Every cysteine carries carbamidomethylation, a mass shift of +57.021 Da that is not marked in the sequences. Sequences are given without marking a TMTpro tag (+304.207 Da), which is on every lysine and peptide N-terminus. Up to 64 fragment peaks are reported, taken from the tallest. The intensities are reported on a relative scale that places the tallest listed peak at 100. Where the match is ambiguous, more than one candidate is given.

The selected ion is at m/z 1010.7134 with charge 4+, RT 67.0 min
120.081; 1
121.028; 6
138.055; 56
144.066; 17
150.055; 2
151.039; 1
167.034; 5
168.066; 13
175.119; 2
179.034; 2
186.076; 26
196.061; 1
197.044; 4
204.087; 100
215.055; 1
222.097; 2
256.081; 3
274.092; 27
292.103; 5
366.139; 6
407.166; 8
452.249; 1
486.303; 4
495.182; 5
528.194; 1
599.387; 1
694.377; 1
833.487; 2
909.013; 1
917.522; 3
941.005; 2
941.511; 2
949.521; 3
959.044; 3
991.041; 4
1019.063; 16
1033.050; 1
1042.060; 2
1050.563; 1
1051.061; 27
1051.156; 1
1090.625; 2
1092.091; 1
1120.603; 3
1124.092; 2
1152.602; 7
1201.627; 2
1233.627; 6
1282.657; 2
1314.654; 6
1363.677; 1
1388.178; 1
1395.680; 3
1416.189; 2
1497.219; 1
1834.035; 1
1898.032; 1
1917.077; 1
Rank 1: M[+15.9949]IEN[+2141.7880]GSLSFLPTLR, highly likely, 90%
Modified residues: oxidation on M1 and an N-glycan of composition HexNAc6Hex3Fuc1NeuAc1 on N4
Molecular formula: C161[13C]7H276N26[15N]2O82S
Calculated monoisotopic mass: 4038.8184 Da
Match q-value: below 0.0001
Taxon: Homo sapiens
Order not fixed by the main ion series: I2-E3, G5-L7, S8-F9, P11-L13
Assignments:
120.081: F immonium
138.055: HexNAc fragment oxonium
144.066: HexNAc fragment oxonium
168.066: HexNAc-2H2O oxonium
175.119: y1
186.076: HexNAc-H2O oxonium
204.087: HexNAc oxonium
274.092: NeuAc-H2O oxonium
292.103: NeuAc oxonium
366.139: HexHexNAc oxonium
452.249: b1
486.303: y4
528.194: Hex2HexNAc oxonium
599.387: y5
694.377: b3
833.487: y7
949.521: Y0++
1051.061: Y1++
1090.625: y10
1124.092: Y1+Fuc++
1233.627: Y3++
1314.654: Y4++
1395.680: Y5++
1898.032: Y0

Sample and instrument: In terms of species, the sample is from Homo sapiens. Sample conditions: material: aortic valve leaflet; extract: guanidine HCl extract, glycopeptide enriched (HILIC-Z); multiplexed groups: control valve, noncalcified and calcified regions of diseased valve, pooled reference. Proteins were cut into peptides with trypsin. Which instrument and fragmentation? Orbitrap Ascend and HCD.